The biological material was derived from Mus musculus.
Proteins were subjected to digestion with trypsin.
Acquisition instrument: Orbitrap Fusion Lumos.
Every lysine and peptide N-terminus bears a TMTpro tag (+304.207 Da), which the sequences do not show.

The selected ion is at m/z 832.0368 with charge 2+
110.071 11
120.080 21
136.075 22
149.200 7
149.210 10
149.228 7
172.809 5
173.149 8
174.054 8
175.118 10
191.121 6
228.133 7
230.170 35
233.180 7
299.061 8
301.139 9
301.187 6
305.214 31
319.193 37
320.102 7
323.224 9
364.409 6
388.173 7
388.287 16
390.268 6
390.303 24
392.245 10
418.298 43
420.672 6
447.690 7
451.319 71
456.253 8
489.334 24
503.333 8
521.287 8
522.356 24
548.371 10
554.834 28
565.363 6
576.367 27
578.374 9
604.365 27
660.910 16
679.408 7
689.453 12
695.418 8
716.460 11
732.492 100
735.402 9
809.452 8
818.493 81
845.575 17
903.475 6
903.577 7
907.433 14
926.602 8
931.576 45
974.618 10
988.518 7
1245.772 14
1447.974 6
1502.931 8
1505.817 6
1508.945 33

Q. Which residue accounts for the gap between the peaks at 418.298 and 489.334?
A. Measured gap 71.036 versus residue mass 71.037: a match to alanine (A).

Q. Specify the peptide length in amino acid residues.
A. Residue count: 10.

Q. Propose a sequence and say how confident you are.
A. IASLEIPLAK (firm)

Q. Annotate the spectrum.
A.
732.492 → y4
818.493 → b5
451.319 → y1
931.576 → b6
418.298 → b1
305.214 → tag ion
576.367 → b3
390.303 → a1
489.334 → b2
522.356 → y2
845.575 → y5
1245.772 → y9
689.453 → b4
548.371 → a3
974.618 → y6
903.577 → a6

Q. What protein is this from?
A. Titin (Ttn, A2ASS6), residues 4586 to 4595.

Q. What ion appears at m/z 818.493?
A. m/z 818.493: b5, the first 5 residues (IASLE), charge 1+.